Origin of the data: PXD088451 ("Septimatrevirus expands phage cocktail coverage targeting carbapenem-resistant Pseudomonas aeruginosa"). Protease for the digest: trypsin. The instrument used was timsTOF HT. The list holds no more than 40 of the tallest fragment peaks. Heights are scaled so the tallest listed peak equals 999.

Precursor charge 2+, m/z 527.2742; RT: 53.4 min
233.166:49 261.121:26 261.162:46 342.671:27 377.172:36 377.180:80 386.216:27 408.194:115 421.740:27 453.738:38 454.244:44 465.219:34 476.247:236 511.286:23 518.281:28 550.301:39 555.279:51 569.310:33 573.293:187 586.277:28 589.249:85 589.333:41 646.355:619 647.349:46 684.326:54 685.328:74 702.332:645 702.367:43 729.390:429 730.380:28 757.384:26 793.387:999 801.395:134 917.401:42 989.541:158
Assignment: FIM(ox)GLVSDR, 99%
Modifications: oxidation on M3
Theoretical neutral mass: 1052.5325 Da
Cleavages seen: 6 of 8
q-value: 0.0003
Observed mass: 1052.534 Da
Stretches of unproven order: S7-R9
Explained peaks:
233.166 49 a(2)
261.121 26 ?
261.162 46 b(2)
342.671 27 ?
377.172 36 ?
377.180 80 y(3)
386.216 27 ?
408.194 115 b(3)
421.740 27 y(8)-CH4SO++
453.738 38 y(8)++
454.244 44 y(8)++ isotope
465.219 34 b(4)
476.247 236 y(4)
511.286 23 ?
518.281 28 ?
550.301 39 ?
555.279 51 ?
569.310 33 ?
573.293 187 ?
586.277 28 ?
589.249 85 ?
589.333 41 y(5)
646.355 619 y(6)
647.349 46 ?
684.326 54 ?
685.328 74 ?
702.332 645 ?
702.367 43 ?
729.390 429 y(7)-CH4SO
730.380 28 ?
757.384 26 ?
793.387 999 y(7)
801.395 134 ?
917.401 42 ?
989.541 158 ?